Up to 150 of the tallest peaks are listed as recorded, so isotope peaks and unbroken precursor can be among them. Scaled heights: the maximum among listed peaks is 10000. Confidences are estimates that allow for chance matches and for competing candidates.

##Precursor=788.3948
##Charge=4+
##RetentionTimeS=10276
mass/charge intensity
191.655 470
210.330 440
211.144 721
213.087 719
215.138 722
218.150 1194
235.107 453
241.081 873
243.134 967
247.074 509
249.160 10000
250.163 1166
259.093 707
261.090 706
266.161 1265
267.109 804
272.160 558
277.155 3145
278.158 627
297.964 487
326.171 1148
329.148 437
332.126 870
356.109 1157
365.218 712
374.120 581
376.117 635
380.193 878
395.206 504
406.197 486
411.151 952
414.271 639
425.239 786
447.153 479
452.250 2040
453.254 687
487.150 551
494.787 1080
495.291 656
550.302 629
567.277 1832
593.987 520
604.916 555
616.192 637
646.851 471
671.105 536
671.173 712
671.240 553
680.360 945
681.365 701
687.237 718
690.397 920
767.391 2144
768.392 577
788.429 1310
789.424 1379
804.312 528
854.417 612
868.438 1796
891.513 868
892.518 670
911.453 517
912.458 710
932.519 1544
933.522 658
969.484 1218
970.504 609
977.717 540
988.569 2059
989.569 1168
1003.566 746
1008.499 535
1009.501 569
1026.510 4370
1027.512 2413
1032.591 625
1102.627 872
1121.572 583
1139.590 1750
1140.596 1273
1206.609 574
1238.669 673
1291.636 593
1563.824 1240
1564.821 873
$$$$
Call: YLEEDMEAVLEHKPDLVIGTTSLDSFAK, secure
Modified residues: none | Elemental formula: C140H220N32O48S | Monoisotopic mass: 3149.5478 Da | Explained intensity: 67% | Backbone bonds with an ion: 14 of 27 | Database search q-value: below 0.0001 | From protein: Chlorophyllide reductase, BchY subunit (bchY, Q8KBG1) | Position in protein: 328-355 | Precursor neutral mass: 3149.550 Da
Peak annotations:
int. PD: 213.087
int. LE-CO: 215.138
y(2)+: 218.150
int. SF: 235.107
int. EE-H2O: 241.081
int. LE: 243.134
int. DM: 247.074
a(2)+: 249.160
a(2)+ isotope: 250.163
int. EE: 259.093
int. ME: 261.090
int. HK: 266.161
int. EH: 267.109
int. IGT: 272.160
b(2)+: 277.155
b(2)+ isotope: 278.158
int. PDL: 326.171
int. MEA: 332.126
int. EED-H2O: 356.109
y(3)+: 365.218
int. EED: 374.120
int. EDM: 376.117
int. LEH: 380.193
int. EHK: 395.206
b(3)+: 406.197
int. PDLV: 425.239
int. DMEA: 447.153
y(4)+: 452.250
y(4)+ isotope: 453.254
y(5)+: 567.277
y(6)+: 680.360
y(6)+ isotope: 681.365
y(7)+: 767.391
y(7)+ isotope: 768.392
y(8)+: 868.438
y(9)+: 969.484
y(18)-H2O++: 970.504
y(10)-H2O+: 1008.499
y(10)-H2O+ isotope: 1009.501
y(10)+: 1026.510
y(10)+ isotope: 1027.512
y(11)+: 1139.590
y(11)+ isotope: 1140.596
y(12)+: 1238.669
y(15)+: 1563.824
y(15)+ isotope: 1564.821

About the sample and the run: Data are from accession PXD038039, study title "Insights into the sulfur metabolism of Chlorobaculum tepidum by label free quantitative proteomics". The specimen is from Chlorobaculum tepidum TLS. Sample conditions: material: whole cell lysate; time: 40 hours post incubation. Digestion enzyme: trypsin. Fragmentation method: HCD.